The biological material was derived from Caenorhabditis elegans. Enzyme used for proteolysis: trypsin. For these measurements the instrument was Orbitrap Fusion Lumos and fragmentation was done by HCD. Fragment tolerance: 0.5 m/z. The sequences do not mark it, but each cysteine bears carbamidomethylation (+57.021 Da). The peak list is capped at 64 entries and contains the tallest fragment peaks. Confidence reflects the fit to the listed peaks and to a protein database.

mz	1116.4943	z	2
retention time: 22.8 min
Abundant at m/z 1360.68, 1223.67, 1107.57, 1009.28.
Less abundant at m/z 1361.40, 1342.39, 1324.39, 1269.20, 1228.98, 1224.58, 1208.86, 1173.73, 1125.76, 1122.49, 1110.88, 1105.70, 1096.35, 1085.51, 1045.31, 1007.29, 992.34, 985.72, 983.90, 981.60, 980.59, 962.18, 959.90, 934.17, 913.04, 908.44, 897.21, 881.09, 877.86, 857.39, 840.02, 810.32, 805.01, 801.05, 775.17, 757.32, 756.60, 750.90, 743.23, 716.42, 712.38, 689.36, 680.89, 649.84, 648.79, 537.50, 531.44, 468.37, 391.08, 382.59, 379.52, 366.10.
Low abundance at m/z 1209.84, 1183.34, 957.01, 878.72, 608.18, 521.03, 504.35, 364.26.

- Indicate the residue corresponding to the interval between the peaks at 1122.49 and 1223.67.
  The match is threonine (T): gap 101.18, residue mass 101.05.

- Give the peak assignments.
  y5+ at 531.44, y7+ at 689.36, y11+ at 1122.49, y12+ at 1223.67, y13+ at 1360.68, y13++ at 680.89, y14++ at 716.42, y16++ at 810.32, y18++ at 934.17, b3+ at 366.10, b9+ at 1009.28, p-H2O++ at 1107.57, y12+ isotope at 1224.58

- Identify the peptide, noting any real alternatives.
  AFFSCTSAHTCTGDGTALTAR (confidence 99%)

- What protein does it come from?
  Succinate dehydrogenase [ubiquinone] flavoprotein subunit, mitochondrial (sdha-1, Q09508), residues 243 to 263.

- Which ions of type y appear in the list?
  y5, y7, y11, y12, y13, y14, y16 and y18.

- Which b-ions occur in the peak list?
  b3 and b9.

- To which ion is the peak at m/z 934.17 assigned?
  Ion: y18++. m/z: 934.17. Corresponds to the last 18 residues (SCTSAHTCTGDGTALTAR), charge 2+.